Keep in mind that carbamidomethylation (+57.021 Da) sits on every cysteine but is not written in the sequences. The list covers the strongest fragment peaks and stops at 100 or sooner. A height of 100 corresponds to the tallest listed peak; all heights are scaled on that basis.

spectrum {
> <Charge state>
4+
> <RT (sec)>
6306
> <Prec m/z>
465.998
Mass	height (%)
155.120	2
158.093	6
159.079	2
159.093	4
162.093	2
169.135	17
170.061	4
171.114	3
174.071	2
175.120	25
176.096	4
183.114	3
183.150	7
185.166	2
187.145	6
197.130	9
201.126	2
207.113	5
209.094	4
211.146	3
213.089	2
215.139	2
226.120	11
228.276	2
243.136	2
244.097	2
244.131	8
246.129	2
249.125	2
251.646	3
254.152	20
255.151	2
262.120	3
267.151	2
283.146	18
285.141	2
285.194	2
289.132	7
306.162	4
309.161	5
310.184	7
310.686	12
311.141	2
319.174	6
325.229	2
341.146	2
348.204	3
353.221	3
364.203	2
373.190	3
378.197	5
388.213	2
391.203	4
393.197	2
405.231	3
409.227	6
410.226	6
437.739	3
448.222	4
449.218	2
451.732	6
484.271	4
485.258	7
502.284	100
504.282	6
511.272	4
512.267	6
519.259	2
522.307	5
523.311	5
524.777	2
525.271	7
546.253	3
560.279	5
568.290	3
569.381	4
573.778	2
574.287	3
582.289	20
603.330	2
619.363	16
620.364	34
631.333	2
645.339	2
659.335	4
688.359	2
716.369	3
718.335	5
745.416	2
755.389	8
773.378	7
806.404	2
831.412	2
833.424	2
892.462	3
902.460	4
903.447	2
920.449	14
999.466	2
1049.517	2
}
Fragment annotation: {"175.120": "y1", "306.162": "y2", "405.231": "y3", "502.284": "y4", "251.646": "y4++", "244.131": "b2", "391.203": "b3", "448.222": "b4", "755.389": "b7", "378.197": "b7++", "902.460": "b8", "451.732": "b8++", "525.271": "b9++", "582.289": "b10++", "158.093": "y1-NH3", "289.132": "y2-NH3", "484.271": "y4-H2O", "485.258": "y4-NH3", "226.120": "b2-H2O", "373.190": "b3-H2O", "573.778": "b10-NH3++", "262.120": "FGG internal", "546.253": "HFFN internal"}
Putative IDs:
- DKFGGLHFFNPVPVMR (0.99)
Modifications: none
Formula: C88H129N23O20S
Bond coverage: 11 of 15
Measured neutral mass: 1859.963 Da
Order not fixed by the main ion series: D1-K2, G5-H7, P11-V12

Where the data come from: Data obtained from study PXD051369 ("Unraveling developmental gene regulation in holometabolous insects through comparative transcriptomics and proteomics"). The sample comes from Bombyx mori. Conditions of this sample: material: whole animal; time: egg, freshly laid (white); stage: egg. The enzyme used for digestion was trypsin. Fragmentation: HCD; instrument: Orbitrap Exploris 480.